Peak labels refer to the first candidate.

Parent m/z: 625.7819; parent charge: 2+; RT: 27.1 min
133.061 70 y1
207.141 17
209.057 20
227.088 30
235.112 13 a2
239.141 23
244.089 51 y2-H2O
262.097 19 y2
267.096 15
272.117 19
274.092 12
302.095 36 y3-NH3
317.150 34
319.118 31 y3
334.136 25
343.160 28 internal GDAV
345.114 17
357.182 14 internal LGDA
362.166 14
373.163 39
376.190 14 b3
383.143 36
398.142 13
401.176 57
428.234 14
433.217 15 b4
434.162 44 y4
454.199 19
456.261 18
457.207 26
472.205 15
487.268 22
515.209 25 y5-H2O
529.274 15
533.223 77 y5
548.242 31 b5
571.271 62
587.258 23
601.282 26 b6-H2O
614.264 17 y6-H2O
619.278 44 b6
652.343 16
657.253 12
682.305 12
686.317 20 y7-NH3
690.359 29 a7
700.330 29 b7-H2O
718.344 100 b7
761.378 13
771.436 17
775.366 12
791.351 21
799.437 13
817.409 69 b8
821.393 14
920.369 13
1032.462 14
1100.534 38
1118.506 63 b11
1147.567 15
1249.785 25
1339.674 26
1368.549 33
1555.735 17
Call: FDLGDAVVDGEN
ID confidence: 0.99
PTMs: none | Elemental formula: C53H79N13O22 | Calculated mass: 1249.5463 Da | Error: +2.4 ppm | Explained intensity: 49% | Measured neutral mass: 1249.549 Da | Order not fixed by the main ion series: F1-L3

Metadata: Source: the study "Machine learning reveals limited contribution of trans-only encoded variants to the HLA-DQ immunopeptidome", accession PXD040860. The specimen is from Homo sapiens. Sample conditions: run type: fraction series; strain: IHW09031; material: HLA-homozygous B lymphoblastoid cells; medium: RPMI with 15% fetal bovine serum and sodium pyruvate; extract: HLA-DQ-bound peptides (SPVL3 antibody affinity eluate); fraction: RP-HPLC fraction 21. Protease digestion: not performed. The mass spectrometer was TripleTOF 5600.